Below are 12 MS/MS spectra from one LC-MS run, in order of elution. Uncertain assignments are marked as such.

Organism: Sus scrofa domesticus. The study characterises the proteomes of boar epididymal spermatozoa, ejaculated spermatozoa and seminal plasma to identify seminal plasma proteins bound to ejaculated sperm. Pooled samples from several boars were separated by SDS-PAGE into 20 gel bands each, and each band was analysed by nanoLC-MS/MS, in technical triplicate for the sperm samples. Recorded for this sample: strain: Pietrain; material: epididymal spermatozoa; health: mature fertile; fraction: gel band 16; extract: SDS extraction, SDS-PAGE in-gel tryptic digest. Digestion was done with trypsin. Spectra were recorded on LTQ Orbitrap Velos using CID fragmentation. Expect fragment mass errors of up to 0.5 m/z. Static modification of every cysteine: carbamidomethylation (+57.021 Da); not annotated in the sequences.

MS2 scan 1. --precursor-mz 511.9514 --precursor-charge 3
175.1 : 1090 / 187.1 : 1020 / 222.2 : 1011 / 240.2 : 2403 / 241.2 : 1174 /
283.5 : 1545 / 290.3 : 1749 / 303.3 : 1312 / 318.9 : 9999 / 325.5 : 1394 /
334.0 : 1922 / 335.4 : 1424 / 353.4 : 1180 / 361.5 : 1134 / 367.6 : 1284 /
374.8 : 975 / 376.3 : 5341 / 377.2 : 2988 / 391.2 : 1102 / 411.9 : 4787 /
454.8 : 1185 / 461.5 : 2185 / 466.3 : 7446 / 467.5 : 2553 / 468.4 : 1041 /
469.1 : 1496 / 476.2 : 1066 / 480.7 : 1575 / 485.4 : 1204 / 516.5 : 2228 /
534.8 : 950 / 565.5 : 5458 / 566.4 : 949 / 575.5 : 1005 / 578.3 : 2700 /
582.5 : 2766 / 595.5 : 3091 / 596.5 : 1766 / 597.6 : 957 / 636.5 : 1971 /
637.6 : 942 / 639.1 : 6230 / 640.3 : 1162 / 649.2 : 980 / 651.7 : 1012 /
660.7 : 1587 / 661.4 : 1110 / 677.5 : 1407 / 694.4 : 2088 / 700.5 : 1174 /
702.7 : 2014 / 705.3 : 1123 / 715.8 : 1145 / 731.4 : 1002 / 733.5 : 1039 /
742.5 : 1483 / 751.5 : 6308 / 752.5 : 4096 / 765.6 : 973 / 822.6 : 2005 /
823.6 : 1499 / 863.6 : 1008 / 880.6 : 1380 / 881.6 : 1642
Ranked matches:
#1 EKLNQVAN[+0.9840]AVYKR: confident, 98%
Matched intensity: 53%
Order not fixed by the main ion series: E1-K2, N4-Q5, K12-R13
Labelled peaks:
240.2	b2-18
283.5	y4(2+)
303.3	y2
318.9	y5(2+)
376.3	y6(2+)
411.9	y7(2+)
461.5	y8(2+)
466.3	y3
467.5	y3 isotope
485.4	b4 or b9(2+)
565.5	y4
566.4	y4 isotope
582.5	y10(2+)
595.5	b5-18
636.5	y5
637.6	y5 isotope
639.1	y11(2+)
751.5	y6
822.6	y7
880.6	b8-18

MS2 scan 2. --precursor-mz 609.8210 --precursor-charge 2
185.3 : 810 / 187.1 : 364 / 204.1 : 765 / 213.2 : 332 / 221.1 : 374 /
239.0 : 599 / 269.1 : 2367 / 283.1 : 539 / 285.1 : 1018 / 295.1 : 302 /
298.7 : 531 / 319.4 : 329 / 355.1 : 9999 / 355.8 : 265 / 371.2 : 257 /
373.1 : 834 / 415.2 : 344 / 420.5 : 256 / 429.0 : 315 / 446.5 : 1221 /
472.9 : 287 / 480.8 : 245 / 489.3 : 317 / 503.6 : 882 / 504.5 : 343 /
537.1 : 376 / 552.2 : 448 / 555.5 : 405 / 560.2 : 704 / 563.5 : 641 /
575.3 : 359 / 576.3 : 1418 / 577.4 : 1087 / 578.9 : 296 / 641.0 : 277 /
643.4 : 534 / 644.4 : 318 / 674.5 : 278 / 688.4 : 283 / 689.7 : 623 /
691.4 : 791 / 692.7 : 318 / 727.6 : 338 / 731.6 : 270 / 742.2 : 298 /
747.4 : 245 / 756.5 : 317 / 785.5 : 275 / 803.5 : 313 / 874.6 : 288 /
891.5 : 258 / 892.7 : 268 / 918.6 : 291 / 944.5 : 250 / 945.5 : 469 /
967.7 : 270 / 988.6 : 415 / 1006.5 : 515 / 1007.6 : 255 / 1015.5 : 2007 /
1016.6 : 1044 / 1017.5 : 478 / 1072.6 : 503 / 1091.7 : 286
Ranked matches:
#1 VLDSLDRTN[+0.9840]GK: confident, 98%
Matched intensity: 28%
Order not fixed by the main ion series: V1-L2, R7-N9
Labelled peaks:
185.3	a2
187.1	y2-17
204.1	y2
213.2	b2
415.2	b4
446.5	y8(2+)
503.6	y9(2+)
576.3	y5
643.4	b6
691.4	y6
891.5	y8
1006.5	y9
1007.6	y9 isotope
1015.5	b9
1016.6	b9 isotope
1072.6	b10

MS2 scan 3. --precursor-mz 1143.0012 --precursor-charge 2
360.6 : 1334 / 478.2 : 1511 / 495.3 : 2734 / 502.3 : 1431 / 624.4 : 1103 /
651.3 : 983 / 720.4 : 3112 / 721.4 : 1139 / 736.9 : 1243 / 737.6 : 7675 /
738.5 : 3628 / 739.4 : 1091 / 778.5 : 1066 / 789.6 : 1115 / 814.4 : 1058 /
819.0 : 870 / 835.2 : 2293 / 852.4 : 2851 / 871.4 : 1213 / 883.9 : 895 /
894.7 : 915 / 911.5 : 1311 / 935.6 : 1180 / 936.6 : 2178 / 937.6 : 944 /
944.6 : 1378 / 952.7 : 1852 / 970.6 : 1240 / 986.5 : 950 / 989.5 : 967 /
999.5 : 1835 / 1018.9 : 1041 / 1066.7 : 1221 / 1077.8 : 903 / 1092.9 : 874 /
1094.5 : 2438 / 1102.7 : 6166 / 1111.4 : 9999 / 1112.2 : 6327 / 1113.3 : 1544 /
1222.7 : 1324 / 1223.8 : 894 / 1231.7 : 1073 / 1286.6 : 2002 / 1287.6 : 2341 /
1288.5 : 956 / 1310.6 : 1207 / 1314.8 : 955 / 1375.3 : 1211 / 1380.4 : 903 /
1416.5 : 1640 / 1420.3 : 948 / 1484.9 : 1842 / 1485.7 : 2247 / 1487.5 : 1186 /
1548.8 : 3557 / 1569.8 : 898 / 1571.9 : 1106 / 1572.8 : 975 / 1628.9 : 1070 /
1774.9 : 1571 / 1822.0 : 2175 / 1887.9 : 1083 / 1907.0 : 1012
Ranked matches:
#1 FAVFGESSSSGTEM[+15.9949]N[+0.9840]NKNFSK: possible, 45%
#2 FAVFGESSSSGTEM[+15.9949]NNKN[+0.9840]FSK: unlikely, 5%
Same sequence; the site is what is uncertain.
Labelled peaks for the leading candidate:
478.2	y4-17
495.3	y4
651.3	b6
720.4	b7-18 or y6-17
737.6	y6
738.5	y6 isotope
852.4	y7
999.5	y8 or b10
1286.6	y11 or b13
1548.8	b15

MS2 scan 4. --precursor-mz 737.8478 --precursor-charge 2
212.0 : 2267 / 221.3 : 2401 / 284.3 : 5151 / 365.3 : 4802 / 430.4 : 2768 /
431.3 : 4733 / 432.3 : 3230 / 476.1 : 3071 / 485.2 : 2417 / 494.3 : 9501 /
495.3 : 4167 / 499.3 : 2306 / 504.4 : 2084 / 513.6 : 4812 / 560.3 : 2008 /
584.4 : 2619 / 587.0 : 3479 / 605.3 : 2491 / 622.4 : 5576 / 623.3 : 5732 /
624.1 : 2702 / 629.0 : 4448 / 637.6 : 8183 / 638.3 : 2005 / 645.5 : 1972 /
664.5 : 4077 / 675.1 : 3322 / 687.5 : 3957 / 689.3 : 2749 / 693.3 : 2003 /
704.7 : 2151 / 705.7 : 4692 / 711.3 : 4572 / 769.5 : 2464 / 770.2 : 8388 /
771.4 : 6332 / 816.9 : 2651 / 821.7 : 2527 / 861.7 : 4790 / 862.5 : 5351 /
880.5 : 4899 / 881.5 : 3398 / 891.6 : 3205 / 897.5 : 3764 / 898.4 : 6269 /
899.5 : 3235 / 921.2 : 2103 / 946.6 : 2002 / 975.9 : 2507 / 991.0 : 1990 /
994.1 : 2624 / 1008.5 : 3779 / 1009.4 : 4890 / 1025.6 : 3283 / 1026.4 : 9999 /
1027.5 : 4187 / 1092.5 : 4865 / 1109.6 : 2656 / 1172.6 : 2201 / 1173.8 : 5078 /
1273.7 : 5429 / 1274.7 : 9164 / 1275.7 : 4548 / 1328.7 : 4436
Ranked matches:
#1 TVTFQQFQ[+0.9840]EAM[+15.9949]K: likely, 70%
#2 TVTFQQ[+0.9840]FQEAM[+15.9949]K: unlikely, 15%
#3 TVTFQ[+0.9840]QFQEAM[+15.9949]K: unlikely, 5%
Same sequence; the site is what is uncertain.
Protein match: Tubulin polymerization promoting protein family member 2 (TPPP2, A0A8D0QLY7)
Labelled peaks for the leading candidate:
284.3	b3-18
365.3	y3
431.3	b4-18
494.3	y4
495.3	y4 isotope
560.3	b5-17
605.3	y5-18
623.3	y5
624.1	y5 isotope
687.5	y11(2+) or b6-18
770.2	y6
898.4	y7
899.5	y7 isotope
1026.4	y8
1027.5	y8 isotope
1173.8	y9
1274.7	y10
1275.7	y10 isotope
1328.7	b11

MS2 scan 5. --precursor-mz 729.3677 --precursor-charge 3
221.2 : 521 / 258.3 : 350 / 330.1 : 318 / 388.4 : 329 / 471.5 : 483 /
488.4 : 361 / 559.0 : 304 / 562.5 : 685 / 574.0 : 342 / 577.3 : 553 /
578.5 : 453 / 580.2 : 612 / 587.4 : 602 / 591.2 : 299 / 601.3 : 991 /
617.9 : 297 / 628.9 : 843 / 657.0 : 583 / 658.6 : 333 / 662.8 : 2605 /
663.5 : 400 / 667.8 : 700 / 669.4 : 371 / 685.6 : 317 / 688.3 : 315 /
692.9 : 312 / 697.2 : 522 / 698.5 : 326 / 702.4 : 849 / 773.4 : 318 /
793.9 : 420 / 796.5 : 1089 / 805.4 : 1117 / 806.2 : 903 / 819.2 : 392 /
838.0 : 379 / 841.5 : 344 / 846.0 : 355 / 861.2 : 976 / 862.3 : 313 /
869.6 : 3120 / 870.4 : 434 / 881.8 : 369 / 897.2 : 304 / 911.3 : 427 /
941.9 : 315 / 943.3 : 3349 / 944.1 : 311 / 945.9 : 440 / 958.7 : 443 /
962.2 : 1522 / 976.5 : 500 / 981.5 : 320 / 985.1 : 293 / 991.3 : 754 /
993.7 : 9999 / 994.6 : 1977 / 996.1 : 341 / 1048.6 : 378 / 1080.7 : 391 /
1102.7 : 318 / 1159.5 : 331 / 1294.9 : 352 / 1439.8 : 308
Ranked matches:
#1 TVTFQQFQ[+0.9840]EAM[+15.9949]KELGQKR: likely, 75%
#2 TVTFQQ[+0.9840]FQEAM[+15.9949]KELGQKR: unlikely, 15%
Same sequence; the site is what is uncertain.
Protein match: Tubulin polymerization promoting protein family member 2 (TPPP2, A0A8D0QLY7)
Labelled peaks for the leading candidate:
488.4	y4
577.3	b5
591.2	b10(2+)
601.3	y5
628.9	y15(3+)
662.8	y16(3+)
667.8	y11(2+)
688.3	b6-17
796.5	y13-18(2+)
805.4	y13(2+)
869.6	y14(2+)
943.3	y15(2+)
981.5	b8
993.7	y16(2+)

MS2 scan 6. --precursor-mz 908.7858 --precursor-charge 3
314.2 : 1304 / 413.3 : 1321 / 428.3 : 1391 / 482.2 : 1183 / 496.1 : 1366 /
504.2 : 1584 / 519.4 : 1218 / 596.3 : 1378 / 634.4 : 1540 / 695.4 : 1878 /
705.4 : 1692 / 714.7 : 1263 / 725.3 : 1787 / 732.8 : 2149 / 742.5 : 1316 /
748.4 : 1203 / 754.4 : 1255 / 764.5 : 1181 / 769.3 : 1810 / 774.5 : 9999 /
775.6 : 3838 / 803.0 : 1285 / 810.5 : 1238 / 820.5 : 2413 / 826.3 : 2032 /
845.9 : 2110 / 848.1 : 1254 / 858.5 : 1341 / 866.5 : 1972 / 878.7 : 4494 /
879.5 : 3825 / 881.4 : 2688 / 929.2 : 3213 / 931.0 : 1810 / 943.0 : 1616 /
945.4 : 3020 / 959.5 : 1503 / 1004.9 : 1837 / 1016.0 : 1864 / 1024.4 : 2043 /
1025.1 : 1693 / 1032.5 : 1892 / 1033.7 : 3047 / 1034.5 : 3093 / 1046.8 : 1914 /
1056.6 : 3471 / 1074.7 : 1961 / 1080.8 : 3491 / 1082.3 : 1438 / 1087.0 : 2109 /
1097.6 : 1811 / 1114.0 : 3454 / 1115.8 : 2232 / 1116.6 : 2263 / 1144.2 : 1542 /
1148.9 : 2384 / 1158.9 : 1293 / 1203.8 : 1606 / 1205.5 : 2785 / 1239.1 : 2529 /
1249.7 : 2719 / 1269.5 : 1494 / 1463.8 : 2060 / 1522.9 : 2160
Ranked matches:
#1 SPDEALEN[+0.9840]IYKLM[+15.9949]EGKDPATTGVTK: unlikely, 30%
#2 SPDEALENIYKLM[+15.9949]EGKDPATTGVTK selected as M+1: unlikely, 15%
Either deamidation, or the instrument picked a heavier isotope.
Labelled peaks for the leading candidate:
482.2	b5-18
732.8	y14(2+)
742.5	b7 or y20(3+)
774.5	y8
775.6	y8 isotope
1024.4	b18(2+)
1056.6	y19(2+)
1074.7	y11
1148.9	y21(2+)
1239.1	b23(2+)
1463.8	y14

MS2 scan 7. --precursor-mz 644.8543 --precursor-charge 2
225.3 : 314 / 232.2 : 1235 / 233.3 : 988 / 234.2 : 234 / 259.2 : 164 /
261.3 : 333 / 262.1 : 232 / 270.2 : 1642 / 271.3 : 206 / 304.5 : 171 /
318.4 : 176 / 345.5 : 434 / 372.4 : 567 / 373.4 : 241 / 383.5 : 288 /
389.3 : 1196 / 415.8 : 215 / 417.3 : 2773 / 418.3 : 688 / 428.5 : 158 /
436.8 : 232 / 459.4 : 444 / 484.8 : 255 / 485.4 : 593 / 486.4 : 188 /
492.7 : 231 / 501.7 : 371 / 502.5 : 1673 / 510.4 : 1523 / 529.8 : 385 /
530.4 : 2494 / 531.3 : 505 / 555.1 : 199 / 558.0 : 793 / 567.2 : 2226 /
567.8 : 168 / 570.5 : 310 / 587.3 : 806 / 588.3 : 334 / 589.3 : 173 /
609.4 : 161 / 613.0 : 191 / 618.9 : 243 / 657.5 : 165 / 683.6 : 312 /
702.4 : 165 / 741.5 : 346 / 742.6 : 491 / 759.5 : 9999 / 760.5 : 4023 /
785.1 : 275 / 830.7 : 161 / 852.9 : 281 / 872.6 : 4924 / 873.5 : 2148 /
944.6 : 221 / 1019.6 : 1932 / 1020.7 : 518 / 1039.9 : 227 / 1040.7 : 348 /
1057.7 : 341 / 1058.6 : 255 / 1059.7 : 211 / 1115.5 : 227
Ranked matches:
#1 GVIFIN[+0.9840]GQNLGR: probable, 95%
Matched intensity: 81%
Order not fixed by the main ion series: G1-V2, N6-G7, G11-R12
Labelled peaks:
232.2	y2
270.2	b3
345.5	y3
389.3	a4
417.3	b4
418.3	b4 isotope
436.8	y8(2+)
459.4	y4
502.5	a5
510.4	y9(2+)
530.4	b5
531.3	b5 isotope
567.2	y10(2+)
570.5	y5-17
587.3	y5
588.3	y5 isotope
702.4	b7
741.5	y7-18
759.5	y7
760.5	y7 isotope
872.6	y8
873.5	y8 isotope
944.6	b9
1019.6	y9
1020.7	y9 isotope
1040.7	b10-17
1057.7	b10
1058.6	b10 isotope

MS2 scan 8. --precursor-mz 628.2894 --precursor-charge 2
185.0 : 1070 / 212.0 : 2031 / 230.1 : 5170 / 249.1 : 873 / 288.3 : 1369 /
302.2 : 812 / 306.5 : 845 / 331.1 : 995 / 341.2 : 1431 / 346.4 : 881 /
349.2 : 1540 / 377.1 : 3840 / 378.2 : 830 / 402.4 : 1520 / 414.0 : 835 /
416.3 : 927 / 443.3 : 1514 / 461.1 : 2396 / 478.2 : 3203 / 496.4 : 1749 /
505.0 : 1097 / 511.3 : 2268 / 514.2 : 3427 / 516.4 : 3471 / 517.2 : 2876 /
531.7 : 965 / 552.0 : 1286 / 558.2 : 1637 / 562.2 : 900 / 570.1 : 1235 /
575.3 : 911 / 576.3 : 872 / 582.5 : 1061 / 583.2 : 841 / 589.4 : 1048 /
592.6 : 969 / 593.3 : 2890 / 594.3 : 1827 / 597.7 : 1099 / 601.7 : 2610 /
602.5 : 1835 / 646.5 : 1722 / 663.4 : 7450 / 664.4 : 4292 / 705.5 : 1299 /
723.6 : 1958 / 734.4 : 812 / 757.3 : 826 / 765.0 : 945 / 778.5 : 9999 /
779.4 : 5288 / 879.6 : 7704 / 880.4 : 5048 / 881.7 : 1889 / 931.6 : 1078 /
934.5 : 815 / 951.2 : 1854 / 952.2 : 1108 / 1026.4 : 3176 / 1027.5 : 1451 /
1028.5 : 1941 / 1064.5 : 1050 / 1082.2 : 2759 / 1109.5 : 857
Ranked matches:
#1 NN[+0.9840]FTDFNNIR: possible, 55%
#2 N[+0.9840]NFTDFNNIR: possible, 40%
Same sequence; the site is what is uncertain.
Protein match: Adenosine 5'-monophosphoramidase HINT3 (HINT3, A0A8D0JUM2)
Labelled peaks for the leading candidate:
212.0	b2-18
230.1	b2
288.3	y2
349.2	a3
377.1	b3
378.2	b3 isotope
402.4	y3
478.2	b4
514.2	y8(2+)
516.4	y4
575.3	b5-18
593.3	b5
663.4	y5
778.5	y6
779.4	y6 isotope
879.6	y7
880.4	y7 isotope
1026.4	y8
1027.5	y8 isotope
1064.5	b9-17

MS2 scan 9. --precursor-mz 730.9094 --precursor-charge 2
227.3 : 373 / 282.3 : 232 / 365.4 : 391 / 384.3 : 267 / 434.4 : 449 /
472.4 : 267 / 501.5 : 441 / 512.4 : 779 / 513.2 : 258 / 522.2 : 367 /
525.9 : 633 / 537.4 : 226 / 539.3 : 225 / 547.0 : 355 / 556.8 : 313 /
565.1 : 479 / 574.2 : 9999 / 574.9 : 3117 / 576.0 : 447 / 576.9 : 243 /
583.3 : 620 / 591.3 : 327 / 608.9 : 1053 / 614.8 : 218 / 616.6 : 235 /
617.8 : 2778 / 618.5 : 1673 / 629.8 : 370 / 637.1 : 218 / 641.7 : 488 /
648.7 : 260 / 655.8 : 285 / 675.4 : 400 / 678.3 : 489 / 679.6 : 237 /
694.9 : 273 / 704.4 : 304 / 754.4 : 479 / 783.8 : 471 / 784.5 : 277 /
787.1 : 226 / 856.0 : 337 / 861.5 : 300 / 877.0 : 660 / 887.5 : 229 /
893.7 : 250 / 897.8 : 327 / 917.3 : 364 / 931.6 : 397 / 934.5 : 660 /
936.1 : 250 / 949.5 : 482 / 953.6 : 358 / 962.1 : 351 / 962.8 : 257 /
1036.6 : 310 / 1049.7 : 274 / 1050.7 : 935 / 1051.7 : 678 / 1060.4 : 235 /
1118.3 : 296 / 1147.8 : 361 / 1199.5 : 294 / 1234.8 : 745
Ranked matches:
#1 LISPPGLSIASYSR: confident, 99%
Matched intensity: 50%
Peptide ends: one end was not made by the enzyme
Order not fixed by the main ion series: G6-I9, Y12-R14
Labelled peaks:
227.3	b2
512.4	y4
513.2	y4 isotope
537.4	a6
574.2	y11(2+)
583.3	y5
608.9	y12-18(2+)
617.8	y12(2+)
931.6	b10-18
949.5	b10
953.6	y9
1036.6	b11
1050.7	y10
1051.7	y10 isotope
1147.8	y11
1234.8	y12

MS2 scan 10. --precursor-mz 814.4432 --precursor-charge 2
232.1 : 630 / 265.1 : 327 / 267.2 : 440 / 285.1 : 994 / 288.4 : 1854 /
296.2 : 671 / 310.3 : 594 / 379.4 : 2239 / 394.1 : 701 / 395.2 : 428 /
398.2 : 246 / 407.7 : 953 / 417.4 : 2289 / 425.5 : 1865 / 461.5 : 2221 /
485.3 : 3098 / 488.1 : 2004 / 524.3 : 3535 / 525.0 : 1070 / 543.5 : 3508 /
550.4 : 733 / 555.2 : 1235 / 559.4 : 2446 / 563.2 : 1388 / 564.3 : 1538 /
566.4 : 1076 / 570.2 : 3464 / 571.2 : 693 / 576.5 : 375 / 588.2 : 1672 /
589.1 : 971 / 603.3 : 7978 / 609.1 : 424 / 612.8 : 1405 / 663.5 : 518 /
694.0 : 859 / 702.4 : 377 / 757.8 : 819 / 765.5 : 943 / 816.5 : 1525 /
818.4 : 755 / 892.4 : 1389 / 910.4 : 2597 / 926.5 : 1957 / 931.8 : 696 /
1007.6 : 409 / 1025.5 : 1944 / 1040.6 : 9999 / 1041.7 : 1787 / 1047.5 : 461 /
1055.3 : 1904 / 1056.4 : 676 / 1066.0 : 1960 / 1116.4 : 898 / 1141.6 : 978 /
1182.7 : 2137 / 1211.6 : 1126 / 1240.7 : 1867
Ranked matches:
#1 TAAGSSLPQLVWELR: probable, 90%
Matched intensity: 40%
Peptide ends: one end was not made by the enzyme
Order not fixed by the main ion series: T1-S5, S6-L7, P8-L10, L14-R15
Labelled peaks:
288.4	y2
417.4	y3
570.2	b7-18
571.2	b7-18 isotope
588.2	b7
603.3	y4
702.4	y5
926.5	b10
1007.6	b11-18
1025.5	b11
1040.6	y8
1041.7	y8 isotope
1211.6	b12
1240.7	y10

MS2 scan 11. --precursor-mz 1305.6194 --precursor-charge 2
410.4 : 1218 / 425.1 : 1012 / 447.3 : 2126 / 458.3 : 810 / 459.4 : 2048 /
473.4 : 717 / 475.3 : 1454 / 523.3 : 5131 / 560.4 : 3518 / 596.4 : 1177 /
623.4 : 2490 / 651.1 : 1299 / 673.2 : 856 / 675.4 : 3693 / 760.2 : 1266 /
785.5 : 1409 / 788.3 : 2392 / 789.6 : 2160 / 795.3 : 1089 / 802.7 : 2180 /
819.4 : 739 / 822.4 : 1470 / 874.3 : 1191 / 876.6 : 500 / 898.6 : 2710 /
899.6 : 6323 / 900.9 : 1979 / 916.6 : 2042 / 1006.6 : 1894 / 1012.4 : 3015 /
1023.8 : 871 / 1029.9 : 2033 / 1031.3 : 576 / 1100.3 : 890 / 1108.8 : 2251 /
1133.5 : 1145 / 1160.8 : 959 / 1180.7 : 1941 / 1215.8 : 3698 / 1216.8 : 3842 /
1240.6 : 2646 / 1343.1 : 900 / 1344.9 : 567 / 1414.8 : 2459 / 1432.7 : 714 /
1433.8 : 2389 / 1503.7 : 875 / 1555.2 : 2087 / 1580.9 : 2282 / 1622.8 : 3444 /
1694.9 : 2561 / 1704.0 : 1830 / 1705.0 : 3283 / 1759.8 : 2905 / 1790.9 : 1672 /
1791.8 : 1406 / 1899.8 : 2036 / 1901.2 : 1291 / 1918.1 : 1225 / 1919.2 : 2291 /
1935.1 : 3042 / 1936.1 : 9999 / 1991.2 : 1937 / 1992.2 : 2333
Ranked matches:
#1 FNAWTAQSNSASEWLQIDLGSQR selected as M+1: possible, 50%
#2 FNAWTAQSN[+0.9840]SASEWLQIDLGSQR: unlikely, 5%
Either deamidation, or the instrument picked a heavier isotope.
Labelled peaks for the leading candidate:
447.3	y4
560.4	y5
673.2	y11(2+) or b6-18
675.4	y6
788.3	y7
819.4	b7
898.6	y8-18
899.6	y8-17
916.6	y8
1029.9	y9
1215.8	y10
1344.9	y11
1414.8	y12-17
1580.9	b14
1704.0	y15
1790.9	y16
1791.8	y16 isotope
1918.1	b17-17
1919.2	y17
1935.1	b17

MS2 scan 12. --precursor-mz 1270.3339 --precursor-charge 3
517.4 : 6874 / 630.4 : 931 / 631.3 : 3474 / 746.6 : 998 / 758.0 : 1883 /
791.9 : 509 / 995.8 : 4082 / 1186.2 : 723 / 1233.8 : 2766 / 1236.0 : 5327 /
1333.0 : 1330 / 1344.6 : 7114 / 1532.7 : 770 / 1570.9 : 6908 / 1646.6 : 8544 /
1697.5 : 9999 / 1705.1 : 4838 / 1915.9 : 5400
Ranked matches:
#1 AQ[+0.9840]SPGSLLQLPHVDALLVLCYSIVENTCVITPTAK: unlikely, 25%
#2 AQSPGSLLQ[+0.9840]LPHVDALLVLCYSIVENTCVITPTAK: unlikely, 20%
#3 AQSPGSLLQLPHVDALLVLCYSIVENTCVITPTAK selected as M+1: unlikely, 10%
#4 AQSPGSLLQLPHVDALLVLCYSIVEN[+0.9840]TCVITPTAK: unlikely, 5%
Either deamidation, or the instrument picked a heavier isotope.
Labelled peaks for the leading candidate:
517.4	y5
630.4	y6
758.0	y14-18(2+) or b15(2+)
1233.8	y11
1333.0	y12
1344.6	b25-18(2+)
1532.7	y14
1646.6	b30(2+)
1697.5	b31(2+)